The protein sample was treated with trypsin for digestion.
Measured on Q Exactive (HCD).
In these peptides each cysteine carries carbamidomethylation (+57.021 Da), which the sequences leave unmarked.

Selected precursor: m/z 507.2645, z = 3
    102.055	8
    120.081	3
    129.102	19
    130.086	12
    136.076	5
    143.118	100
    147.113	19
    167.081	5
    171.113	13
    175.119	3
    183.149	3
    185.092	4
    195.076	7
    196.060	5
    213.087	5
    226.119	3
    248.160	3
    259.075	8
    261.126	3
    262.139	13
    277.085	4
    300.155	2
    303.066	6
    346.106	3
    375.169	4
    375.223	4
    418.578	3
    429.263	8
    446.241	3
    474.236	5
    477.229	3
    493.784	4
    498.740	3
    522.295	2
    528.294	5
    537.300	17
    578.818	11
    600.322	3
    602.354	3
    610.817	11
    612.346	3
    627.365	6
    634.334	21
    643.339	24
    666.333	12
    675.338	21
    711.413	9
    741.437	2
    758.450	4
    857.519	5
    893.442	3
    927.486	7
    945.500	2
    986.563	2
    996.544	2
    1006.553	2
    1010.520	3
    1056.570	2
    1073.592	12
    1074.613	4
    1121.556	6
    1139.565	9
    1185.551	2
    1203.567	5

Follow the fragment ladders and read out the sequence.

A precursor at m/z 507.2645 with charge 3+ means a neutral mass of 1518.772 Da.

y series, reading in from the C-terminus, initial value water plus a proton (19.018):
y1 147.113: +128.095 = K
y2 262.139: +115.026 = D
y3 375.223: +113.084 = L/I
y5 602.354: +227.131 = a gap that may be A + R, or L/I + N, or Q + V (this step gives no order)
y6 758.450: +156.096 = R
y7 857.519: +99.069 = V
y8 986.563: +129.044 = E
y9 1073.592: +87.029 = S
From the final y ion to the whole peptide (MH+): 446.19 = an unresolved gap

The b series is read from the N-terminus and starts from a proton (1.007):
b2 171.113: +170.106 = a gap that may be A + V, or G + L/I (this step gives no order)
b3 300.155: +129.042 = E

Across the two ladders, b 300.155 to the complement of y 1073.592: 147.04 = M(+15.99)

Result: [gap 170.106]EM(ox)SEVR[gap 227.131]LDK, incomplete where a mass is shown. I and L are not distinguished.

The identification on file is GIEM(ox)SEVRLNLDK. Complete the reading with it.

- GI: calculated 170.106, observed 170.106
- LN: calculated 227.127, observed 227.131
Total: 1518.771 Da calculated, 1518.772 Da from the precursor.

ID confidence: very high
Fragment annotation: 102.055 (immonium E) | 129.102 (y1-H2O) | 130.086 (y1-NH3) | 143.118 (a2) | 147.113 (y1) | 171.113 (b2) | 259.075 (internal EM(ox)-H2O) | 262.139 (y2) | 277.085 (internal EM(ox)) | 300.155 (b3) | 375.223 (y3) | 429.263 (y7^2) | 493.784 (y8^2) | 528.294 (y9-H2O^2) | 537.300 (y9^2) | 578.818 (y10-CH4SO^2) | 602.354 (y5) | 610.817 (y10^2) | 643.339 (y11-CH4SO^2) | 666.333 (y11-H2O^2) | 675.338 (y11^2) | 758.450 (y6) | 857.519 (y7) | 986.563 (y8) | 1056.570 (y9-NH3) | 1073.592 (y9)